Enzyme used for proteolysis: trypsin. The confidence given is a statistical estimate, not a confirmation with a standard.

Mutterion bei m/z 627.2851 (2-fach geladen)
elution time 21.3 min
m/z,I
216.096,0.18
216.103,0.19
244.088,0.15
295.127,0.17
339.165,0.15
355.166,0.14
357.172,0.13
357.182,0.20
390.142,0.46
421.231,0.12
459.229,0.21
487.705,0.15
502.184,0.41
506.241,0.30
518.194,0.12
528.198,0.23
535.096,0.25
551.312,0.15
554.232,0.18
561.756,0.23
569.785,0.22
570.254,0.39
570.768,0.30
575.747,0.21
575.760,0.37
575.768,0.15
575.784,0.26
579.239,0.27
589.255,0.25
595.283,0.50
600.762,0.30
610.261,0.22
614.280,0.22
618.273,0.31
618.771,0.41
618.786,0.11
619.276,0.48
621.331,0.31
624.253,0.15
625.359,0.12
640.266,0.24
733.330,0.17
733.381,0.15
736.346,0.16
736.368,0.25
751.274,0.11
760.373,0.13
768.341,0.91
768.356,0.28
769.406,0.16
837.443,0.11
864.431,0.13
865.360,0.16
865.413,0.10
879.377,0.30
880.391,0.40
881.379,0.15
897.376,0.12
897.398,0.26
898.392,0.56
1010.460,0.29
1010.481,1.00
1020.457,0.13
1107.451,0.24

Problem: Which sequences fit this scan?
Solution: NELEHLQY[Phospho]K
Match probability: 99%
Also possible: -

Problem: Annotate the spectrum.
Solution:
y2: 390.142
y3: 518.194
y5: 768.341
y6: 897.376
y7: 1010.481
y8(2+): 570.254
b2: 244.088
b3: 357.172
b6: 736.368
b7: 864.431
b8: 1107.451
b8(2+): 554.232
y6-H2O: 879.377
y8-NH3(2+): 561.756
b3-H2O: 339.165
a2: 216.096
prec-H2O(2+): 618.273
prec-NH3(2+): 618.771
prec-NH3(2+) M+1: 619.276

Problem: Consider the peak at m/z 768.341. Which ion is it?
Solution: m/z 768.341 represents y5, namely the last 5 residues (HLQYK), charge 1+.

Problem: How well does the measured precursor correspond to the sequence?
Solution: With a calculated m/z of 627.2817, the error comes to +5.4 ppm.

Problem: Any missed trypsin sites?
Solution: There are none.